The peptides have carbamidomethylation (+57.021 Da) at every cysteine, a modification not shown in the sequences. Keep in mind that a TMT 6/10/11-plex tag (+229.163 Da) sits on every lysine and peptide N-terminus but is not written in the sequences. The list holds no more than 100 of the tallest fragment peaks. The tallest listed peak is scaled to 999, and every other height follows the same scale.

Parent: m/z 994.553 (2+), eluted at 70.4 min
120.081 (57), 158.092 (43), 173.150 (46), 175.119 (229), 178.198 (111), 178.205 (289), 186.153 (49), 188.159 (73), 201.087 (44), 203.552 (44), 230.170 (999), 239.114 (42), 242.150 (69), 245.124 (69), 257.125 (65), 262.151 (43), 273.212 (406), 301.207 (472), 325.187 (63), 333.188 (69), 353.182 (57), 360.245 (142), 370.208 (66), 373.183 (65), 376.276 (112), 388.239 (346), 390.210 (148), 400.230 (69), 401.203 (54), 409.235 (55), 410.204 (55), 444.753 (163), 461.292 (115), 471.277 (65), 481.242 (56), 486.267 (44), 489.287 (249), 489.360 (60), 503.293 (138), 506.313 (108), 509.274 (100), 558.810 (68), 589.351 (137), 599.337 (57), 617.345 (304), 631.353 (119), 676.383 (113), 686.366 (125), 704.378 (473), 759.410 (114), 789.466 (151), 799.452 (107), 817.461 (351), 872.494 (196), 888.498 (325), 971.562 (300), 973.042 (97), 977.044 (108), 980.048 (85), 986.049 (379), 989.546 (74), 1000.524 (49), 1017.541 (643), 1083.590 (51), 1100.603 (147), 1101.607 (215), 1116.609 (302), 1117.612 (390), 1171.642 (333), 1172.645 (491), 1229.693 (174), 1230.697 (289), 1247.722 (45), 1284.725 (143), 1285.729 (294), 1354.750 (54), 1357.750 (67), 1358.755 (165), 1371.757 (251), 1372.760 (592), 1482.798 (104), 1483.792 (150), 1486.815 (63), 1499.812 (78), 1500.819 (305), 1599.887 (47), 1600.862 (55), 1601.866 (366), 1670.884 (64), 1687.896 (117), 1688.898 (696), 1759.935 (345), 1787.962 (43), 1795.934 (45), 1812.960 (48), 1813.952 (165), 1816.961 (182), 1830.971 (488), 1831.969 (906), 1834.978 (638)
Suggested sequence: ASTQSLAEVLQQLGASR
Certainty: very strong, 99%
Also possible: n/a
PTMs: only the fixed ones; Elemental formula: C81[13C]4H147N24[15N]O29; Theoretical neutral mass: 1987.0901 Da; From protein: All-trans-retinol 13,14-reductase (Retsat, Q64FW2); Residues: 236-252; Precursor neutral mass: 1987.091 Da
Interpreted peaks: 158.092 is y1-NH3 | 175.119 is y1 | 201.087 is AE internal | 230.170 is tag ion | 242.150 is LQ internal | 245.124 is y2-NH3 | 257.125 is QQ internal | 262.151 is y2 | 273.212 is a1 | 301.207 is b1 | 333.188 is y3 | 360.245 is a2 | 370.208 is LQQ internal | 373.183 is y4-NH3 | 388.239 is b2 | 390.210 is y4 | 401.203 is SLAE internal | 461.292 is a3 | 471.277 is b3-H2O | 486.267 is y5-NH3 | 489.287 is b3 | 503.293 is y5 | 589.351 is a4 | 599.337 is b4-H2O | 617.345 is b4 | 631.353 is y6 | 676.383 is a5 | 686.366 is b5-H2O | 704.378 is b5 | 759.410 is y7 | 789.466 is a6 | 799.452 is b6-H2O | 817.461 is b6 | 872.494 is y8 | 888.498 is b7 | 971.562 is y9 | 989.546 is a8 | 1017.541 is b8 | 1100.603 is y10 | 1116.609 is b9 | 1117.612 is b9 isotope | 1171.642 is y11 | 1229.693 is b10 | 1284.725 is y12 | 1357.750 is b11 | 1371.757 is y13 | 1482.798 is y14-NH3 | 1483.792 is y14-NH3 isotope | 1499.812 is y14 | 1600.862 is y15 | 1670.884 is y16-NH3 | 1687.896 is y16

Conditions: The sample originates from Mus musculus. Sample details: run type: fraction series; material: liver; genotype: Hlcs floxed; time: 24 h fasted; tmt mix: eGFP-injected control and iCre-injected Hlcs liver knockout; fraction: 11. The digest was prepared with trypsin. Instrument used: Orbitrap Fusion Lumos. Fragmentation used: HCD.